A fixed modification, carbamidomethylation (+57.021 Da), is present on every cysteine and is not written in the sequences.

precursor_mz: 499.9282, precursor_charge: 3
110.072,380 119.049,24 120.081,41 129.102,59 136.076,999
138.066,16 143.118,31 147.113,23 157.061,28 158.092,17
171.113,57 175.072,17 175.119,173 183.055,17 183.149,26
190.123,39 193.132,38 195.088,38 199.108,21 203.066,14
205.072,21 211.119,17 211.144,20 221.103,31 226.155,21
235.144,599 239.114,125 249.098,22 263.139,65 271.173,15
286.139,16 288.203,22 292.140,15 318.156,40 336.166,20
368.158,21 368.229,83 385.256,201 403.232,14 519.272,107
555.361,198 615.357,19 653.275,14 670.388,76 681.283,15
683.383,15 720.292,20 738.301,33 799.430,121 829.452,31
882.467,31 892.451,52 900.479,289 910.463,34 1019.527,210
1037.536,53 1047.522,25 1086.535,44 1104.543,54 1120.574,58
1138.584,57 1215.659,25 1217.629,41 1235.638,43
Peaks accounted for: 175.119: y1 +R; 288.203: y2 +I; 385.256: y3 +P; 193.132: y3++; 555.361: y5 +GI; 670.388: y6 +D; 799.430: y7 +E; 900.479: y8 +T; 1037.536: y9 +H; 519.272: y9++; 1138.584: y10 +T; 1235.638: y11 +P; 263.139: b2 +YV; 158.092: y1-NH3; 271.173: y2-NH3; 368.229: y3-NH3; 882.467: y8-H2O; 1019.527: y9-H2O; 1120.574: y10-H2O; 1217.629: y11-H2O; 235.144: a2; 143.118: internal-GI-CO; 171.113: internal-GI; 183.149: internal-IP-CO; 199.108: internal-PT; 211.119: internal-TH-CO; 211.144: internal-IP; 221.103: internal-TH-H2O; 239.114: internal-TH; 286.139: internal-DGI; 318.156: internal-PTH-H2O; 336.166: internal-PTH; 368.158: internal-HTE; 681.283: internal-PTHTED; 110.072: imm(H); 136.076: imm(Y)
First choice: YVPTHTEDGIPIR (confident, 99%)
Elemental formula: C67H104N18O21
Calculated monoisotopic mass: 1496.7623 Da
Precursor mass error: +0.3 ppm
Intensity explained: 85%
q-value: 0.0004
Order not fixed by the main ion series: Y1-V2, G9-I10

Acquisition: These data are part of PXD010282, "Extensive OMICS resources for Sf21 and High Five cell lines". Species listed for the study: Spodoptera frugiperda and Trichoplusia ni. Sample conditions: strain: Sf21; material: cells; extract: tryptic peptides, high pH reversed-phase prefractionated; method: MaxQuant Andromeda peak list, HCD FTMS. Enzymatic digestion was performed using trypsin. Fragment m/z values are singly charged equivalents where a charge could be assigned, and as recorded otherwise.